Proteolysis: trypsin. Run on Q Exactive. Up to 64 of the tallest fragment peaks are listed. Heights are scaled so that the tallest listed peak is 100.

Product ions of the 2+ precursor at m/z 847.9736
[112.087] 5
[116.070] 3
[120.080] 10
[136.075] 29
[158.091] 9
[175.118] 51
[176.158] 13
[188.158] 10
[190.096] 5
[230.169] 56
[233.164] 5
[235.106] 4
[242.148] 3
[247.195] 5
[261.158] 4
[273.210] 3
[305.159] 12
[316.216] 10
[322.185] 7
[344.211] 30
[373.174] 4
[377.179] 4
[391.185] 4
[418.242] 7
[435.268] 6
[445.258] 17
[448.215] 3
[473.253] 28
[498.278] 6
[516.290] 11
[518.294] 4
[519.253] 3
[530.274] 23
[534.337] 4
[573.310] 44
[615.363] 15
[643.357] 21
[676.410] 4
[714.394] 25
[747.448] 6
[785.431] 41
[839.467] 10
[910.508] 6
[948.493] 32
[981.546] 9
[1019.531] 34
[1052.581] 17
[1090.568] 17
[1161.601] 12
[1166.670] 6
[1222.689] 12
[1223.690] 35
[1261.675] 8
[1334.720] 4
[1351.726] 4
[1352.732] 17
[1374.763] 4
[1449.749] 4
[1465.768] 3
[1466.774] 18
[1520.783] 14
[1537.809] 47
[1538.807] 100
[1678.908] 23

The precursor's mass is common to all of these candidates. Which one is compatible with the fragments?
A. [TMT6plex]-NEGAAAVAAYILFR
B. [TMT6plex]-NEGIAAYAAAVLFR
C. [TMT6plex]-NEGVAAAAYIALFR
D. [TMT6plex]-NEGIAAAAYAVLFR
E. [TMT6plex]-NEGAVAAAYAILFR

Best fit: B
How many b and y ions match? 8 for A, 21 for B, 9 for C, 18 for D and 9 for E.

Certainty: almost certain
Peak identities: {"112.087": "Imm-R-NH3", "120.080": "Imm-F", "136.075": "Imm-Y", "158.091": "y1-NH3", "175.118": "y1", "230.169": "whole tag", "233.164": "internal LF-CO", "235.106": "internal AY", "242.148": "internal GIA", "261.158": "internal LF", "305.159": "y2-NH3", "316.216": "a1", "322.185": "y2", "344.211": "b1", "377.179": "internal AAYA", "418.242": "y3-NH3", "435.268": "y3", "445.258": "a2", "473.253": "b2", "530.274": "b3", "534.337": "y4", "615.363": "a4", "643.357": "b4", "676.410": "y6", "714.394": "b5", "747.448": "y7", "785.431": "b6", "910.508": "y8", "948.493": "b7", "981.546": "y9", "1019.531": "b8", "1052.581": "y10", "1090.568": "b9", "1161.601": "b10", "1222.689": "y12", "1351.726": "y13"}